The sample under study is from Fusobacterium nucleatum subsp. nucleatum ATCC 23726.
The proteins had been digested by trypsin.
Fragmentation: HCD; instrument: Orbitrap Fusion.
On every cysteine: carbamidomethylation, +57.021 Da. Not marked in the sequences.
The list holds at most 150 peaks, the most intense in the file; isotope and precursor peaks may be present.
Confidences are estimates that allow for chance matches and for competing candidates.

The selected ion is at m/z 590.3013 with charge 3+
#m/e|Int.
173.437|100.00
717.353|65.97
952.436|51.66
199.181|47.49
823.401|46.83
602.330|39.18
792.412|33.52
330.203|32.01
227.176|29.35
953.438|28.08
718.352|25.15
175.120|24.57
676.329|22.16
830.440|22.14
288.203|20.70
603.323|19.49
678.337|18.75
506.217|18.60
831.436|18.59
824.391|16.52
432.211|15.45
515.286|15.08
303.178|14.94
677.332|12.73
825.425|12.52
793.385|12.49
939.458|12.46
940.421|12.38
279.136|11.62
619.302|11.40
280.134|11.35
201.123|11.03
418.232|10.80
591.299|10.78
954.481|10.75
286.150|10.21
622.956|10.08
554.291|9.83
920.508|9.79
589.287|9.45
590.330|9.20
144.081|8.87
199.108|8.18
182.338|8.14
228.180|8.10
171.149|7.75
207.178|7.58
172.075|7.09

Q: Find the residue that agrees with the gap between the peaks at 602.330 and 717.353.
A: gap=115.023; residue=aspartate (D); residue mass=115.027

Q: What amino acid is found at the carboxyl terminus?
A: Residue: arginine (R).

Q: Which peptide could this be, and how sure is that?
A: KSTTPYNFLDGLEQR (high, 99%)

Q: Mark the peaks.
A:
y_1 +R: 175.12
y_2 +Q: 303.18
y_5 +GLE: 602.33
y_6 +D: 717.35
y_7 +L: 830.44
y_11^2+: 676.33
b_4: 418.23
b_5 +P: 515.29
b_6 +Y: 678.34
b_8 +NF: 939.46
y_2-NH3: 286.15
y_10-NH3^2+: 619.30
b_2-NH3: 199.11
y_6 M+1: 718.35
y_7 M+1: 831.44

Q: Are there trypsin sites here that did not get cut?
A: n = 1; after K1.